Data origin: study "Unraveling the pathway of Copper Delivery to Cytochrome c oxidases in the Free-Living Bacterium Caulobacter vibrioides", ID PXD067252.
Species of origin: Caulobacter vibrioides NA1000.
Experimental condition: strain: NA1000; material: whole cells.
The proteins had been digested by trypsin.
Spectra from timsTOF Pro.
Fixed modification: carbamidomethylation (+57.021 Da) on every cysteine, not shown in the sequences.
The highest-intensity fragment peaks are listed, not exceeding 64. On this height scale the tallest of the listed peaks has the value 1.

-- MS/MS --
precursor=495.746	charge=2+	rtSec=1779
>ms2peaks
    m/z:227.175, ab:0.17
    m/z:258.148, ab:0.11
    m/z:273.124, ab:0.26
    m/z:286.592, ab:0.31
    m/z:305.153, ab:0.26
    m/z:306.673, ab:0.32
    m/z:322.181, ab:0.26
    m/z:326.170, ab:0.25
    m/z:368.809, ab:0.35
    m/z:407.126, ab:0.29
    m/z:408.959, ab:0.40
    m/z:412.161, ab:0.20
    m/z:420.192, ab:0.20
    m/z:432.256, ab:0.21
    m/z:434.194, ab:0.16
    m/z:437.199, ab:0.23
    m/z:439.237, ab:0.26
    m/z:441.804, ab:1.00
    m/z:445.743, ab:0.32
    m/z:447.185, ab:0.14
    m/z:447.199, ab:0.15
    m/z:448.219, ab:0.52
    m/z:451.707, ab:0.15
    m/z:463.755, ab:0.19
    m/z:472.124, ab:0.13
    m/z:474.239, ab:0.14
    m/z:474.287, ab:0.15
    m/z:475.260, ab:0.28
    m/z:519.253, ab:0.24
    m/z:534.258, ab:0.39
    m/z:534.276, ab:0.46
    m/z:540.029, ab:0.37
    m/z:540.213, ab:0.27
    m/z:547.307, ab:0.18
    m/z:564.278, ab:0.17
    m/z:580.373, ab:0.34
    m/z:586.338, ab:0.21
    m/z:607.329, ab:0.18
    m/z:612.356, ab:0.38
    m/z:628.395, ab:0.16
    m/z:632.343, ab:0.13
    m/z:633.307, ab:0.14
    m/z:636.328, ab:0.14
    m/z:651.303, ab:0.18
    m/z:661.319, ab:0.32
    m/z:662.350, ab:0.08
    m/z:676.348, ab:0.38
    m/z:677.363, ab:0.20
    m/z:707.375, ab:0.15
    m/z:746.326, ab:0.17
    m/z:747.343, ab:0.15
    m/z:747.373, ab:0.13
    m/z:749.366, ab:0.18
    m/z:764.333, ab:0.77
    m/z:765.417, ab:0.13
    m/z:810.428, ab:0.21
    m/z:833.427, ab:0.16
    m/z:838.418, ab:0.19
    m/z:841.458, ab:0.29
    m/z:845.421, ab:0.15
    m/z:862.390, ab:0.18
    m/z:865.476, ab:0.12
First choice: LIDDPDFR (probable)
PTMs: none | Calculated monoisotopic mass: 989.4818 Da | Explained intensity: 13% | Cleavages seen: 3 of 7 | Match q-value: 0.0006 | Species: Caulobacter vibrioides | Order taken from the database: P5-D6, F7-R8
Ion assignments:
b2	227.18
y2	322.18
y3-NH3	420.19
y4	534.26
b6-H2O	651.30
y6	764.33